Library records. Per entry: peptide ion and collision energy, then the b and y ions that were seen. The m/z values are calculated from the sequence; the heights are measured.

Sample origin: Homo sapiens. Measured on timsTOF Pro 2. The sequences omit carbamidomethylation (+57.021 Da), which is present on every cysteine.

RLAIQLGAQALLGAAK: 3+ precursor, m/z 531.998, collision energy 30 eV
[
• 270.192 — 27 "b(2)"
• 289.187 — 17 "y(3)"
• 341.230 — 31 "b(3)"
• 346.208 — 15 "y(4)"
• 348.232 — 38 "b(6)++"
• 376.742 — 44 "b(7)++"
• 412.261 — 29 "b(8)++"
• 454.314 — 35 "b(4)"
• 459.293 — 59 "y(5)"
• 506.811 — 33 "y(11)++"
• 511.809 — 34 "b(10)++"
• 568.351 — 17 "b(11)++"
• 572.377 — 35 "y(6)"
• 582.372 — 100 "b(5)"
• 643.414 — 69 "y(7)"
• 653.404 — 17 "b(13)++"
• 695.456 — 51 "b(6)"
• 752.478 — 63 "b(7)"
• 771.472 — 40 "y(8)"
• 823.515 — 7 "b(8)"
• 842.509 — 33 "y(9)"
• 899.531 — 33 "y(10)"
• 951.573 — 51 "b(9)"
• 1012.615 — 7 "y(11)"
• 1022.611 — 23 "b(10)"
• 1135.695 — 7 "b(11)"
]

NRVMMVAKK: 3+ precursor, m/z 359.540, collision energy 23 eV
[
• 271.151 — 40 "b(2)"
• 275.208 — 53 "y(2)"
• 346.245 — 70 "y(3)"
• 370.220 — 79 "b(3)"
• 445.313 — 100 "y(4)"
• 465.754 — 59 "b(8)++"
• 501.260 — 90 "b(4)"
• 576.354 — 29 "y(5)"
• 632.301 — 58 "b(5)"
• 707.394 — 26 "y(6)"
]

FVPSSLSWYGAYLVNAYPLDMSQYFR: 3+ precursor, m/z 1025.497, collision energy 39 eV
[
• 485.251 — 13 "y(3)"
• 578.776 — 30 "y(9)++"
• 631.345 — 15 "b(6)"
• 660.308 — 100 "y(10)++"
• 700.341 — 61 "y(5)"
• 831.382 — 11 "y(6)"
• 1156.546 — 11 "y(9)"
• 1179.057 — 11 "y(19)++"
• 1319.609 — 32 "y(10)"
• 1322.631 — 28 "y(22)++"
• 1504.689 — 31 "y(12)"
• 1570.794 — 11 "b(14)"
• 1603.757 — 16 "y(13)"
]

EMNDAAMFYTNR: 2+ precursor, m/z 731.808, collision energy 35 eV
[
• 261.090 — 17 "b(2)"
• 289.162 — 46 "y(2)"
• 390.210 — 59 "y(3)"
• 490.160 — 20 "b(4)"
• 553.273 — 88 "y(4)"
• 561.197 — 7 "b(5)"
• 632.234 — 30 "b(6)"
• 700.341 — 35 "y(5)"
• 763.275 — 38 "b(7)"
• 831.382 — 100 "y(6)"
• 902.419 — 69 "y(7)"
• 973.456 — 31 "y(8)"
• 1088.483 — 56 "y(9)"
• 1202.526 — 19 "y(10)"
]

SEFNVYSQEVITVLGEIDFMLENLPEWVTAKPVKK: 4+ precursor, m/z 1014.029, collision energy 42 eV
[
• 364.150 — 95 "b(3)"
• 478.193 — 64 "b(4)"
• 577.262 — 73 "b(5)"
• 599.424 — 25 "y(5)"
• 641.880 — 89 "y(11)++"
• 740.325 — 25 "b(6)"
• 771.509 — 98 "y(7)"
• 819.964 — 82 "y(14)++"
• 827.357 — 64 "b(7)"
• 955.416 — 66 "b(8)"
• 1015.561 — 27 "y(17)++"
• 1073.074 — 61 "y(18)++"
• 1084.458 — 98 "b(9)"
• 1129.616 — 84 "y(19)++"
• 1183.527 — 100 "b(10)"
• 1194.138 — 75 "y(20)++"
• 1222.648 — 45 "y(21)++"
• 1279.190 — 61 "y(22)++"
• 1282.752 — 50 "y(11)"
• 1296.611 — 30 "b(11)"
• 1379.248 — 100 "y(24)++"
• 1435.790 — 84 "y(25)++"
• 1485.325 — 23 "y(26)++"
• 1549.846 — 82 "y(27)++"
• 1613.875 — 66 "y(28)++"
• 1657.391 — 68 "y(29)++"
]

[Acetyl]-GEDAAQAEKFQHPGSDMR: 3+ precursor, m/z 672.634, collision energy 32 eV
[
• 229.082 — 20 "b(2)"
• 306.159 — 35 "y(2)"
• 331.650 — 60 "y(6)++"
• 344.109 — 100 "b(3)"
• 400.179 — 21 "y(7)++"
• 415.146 — 66 "b(4)"
• 471.712 — 14 "b(9)++"
• 486.183 — 25 "b(5)"
• 508.218 — 13 "y(4)"
• 565.240 — 5 "y(5)"
• 601.790 — 32 "y(10)++"
• 614.242 — 21 "b(6)"
• 662.293 — 77 "y(6)"
• 666.312 — 29 "y(11)++"
• 677.805 — 32 "b(12)++"
• 685.279 — 10 "b(7)"
• 701.830 — 33 "y(12)++"
• 765.860 — 23 "y(13)++"
• 799.352 — 17 "y(7)"
• 801.378 — 15 "y(14)++"
• 836.897 — 22 "y(15)++"
• 855.871 — 20 "b(16)++"
• 894.410 — 15 "y(16)++"
• 927.410 — 11 "y(8)"
• 1074.479 — 14 "y(9)"
• 1089.485 — 6 "b(10)"
• 1202.573 — 14 "y(10)"
• 1217.543 — 11 "b(11)"
• 1402.653 — 19 "y(12)"
]

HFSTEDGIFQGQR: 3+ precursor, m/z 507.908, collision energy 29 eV
[
• 285.135 — 62 "b(2)"
• 360.199 — 36 "y(3)"
• 473.214 — 53 "b(4)"
• 488.258 — 100 "y(4)"
• 602.257 — 89 "b(5)"
• 619.294 — 42 "y(11)++"
• 635.326 — 97 "y(5)"
• 748.410 — 52 "y(6)"
• 774.305 — 18 "b(7)"
• 887.389 — 40 "b(8)"
]

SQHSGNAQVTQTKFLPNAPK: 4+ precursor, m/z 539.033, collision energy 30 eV
[
• 244.166 — 71 "y(2)"
• 353.157 — 58 "b(3)"
• 526.298 — 100 "y(5)"
• 611.253 — 19 "b(6)"
• 639.382 — 39 "y(6)"
• 672.388 — 41 "y(12)++"
• 682.290 — 71 "b(7)"
• 684.337 — 84 "b(13)++"
• 810.349 — 17 "b(8)"
• 1143.652 — 36 "y(10)"
]

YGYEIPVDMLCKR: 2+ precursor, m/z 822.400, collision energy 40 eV
[
• 384.155 — 32 "b(3)"
• 463.245 — 9 "y(3)"
• 513.198 — 83 "b(4)"
• 576.329 — 41 "y(4)"
• 626.282 — 35 "b(5)"
• 707.369 — 48 "y(5)"
• 822.396 — 51 "y(6)"
• 822.403 — 75 "b(7)"
• 921.464 — 7 "y(7)"
• 1018.517 — 100 "y(8)"
• 1131.601 — 33 "y(9)"
• 1260.644 — 7 "y(10)"
• 1423.707 — 23 "y(11)"
]

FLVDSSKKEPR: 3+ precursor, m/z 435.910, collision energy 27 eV
[
• 261.160 — 37 "b(2)"
• 272.172 — 49 "y(2)"
• 329.206 — 24 "y(5)++"
• 372.722 — 37 "y(6)++"
• 401.214 — 19 "y(3)"
• 416.238 — 100 "y(7)++"
• 453.258 — 14 "b(8)++"
• 473.751 — 23 "y(8)++"
• 523.285 — 61 "y(9)++"
• 529.309 — 92 "y(4)"
• 579.828 — 40 "y(10)++"
• 657.404 — 26 "y(5)"
• 744.436 — 38 "y(6)"
• 831.468 — 39 "y(7)"
• 946.495 — 53 "y(8)"
]

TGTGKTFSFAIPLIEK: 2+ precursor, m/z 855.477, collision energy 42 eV
[
• 276.155 — 82 "y(2)"
• 317.146 — 32 "b(4)"
• 389.239 — 57 "y(3)"
• 445.241 — 42 "b(5)"
• 546.288 — 17 "b(6)"
• 599.376 — 100 "y(5)"
• 712.460 — 15 "y(6)"
• 927.457 — 62 "b(9)"
• 998.494 — 60 "b(10)"
• 1017.598 — 77 "y(9)"
• 1111.578 — 83 "b(11)"
• 1164.666 — 62 "y(10)"
• 1265.714 — 32 "y(11)"
• 1434.799 — 49 "b(14)"
]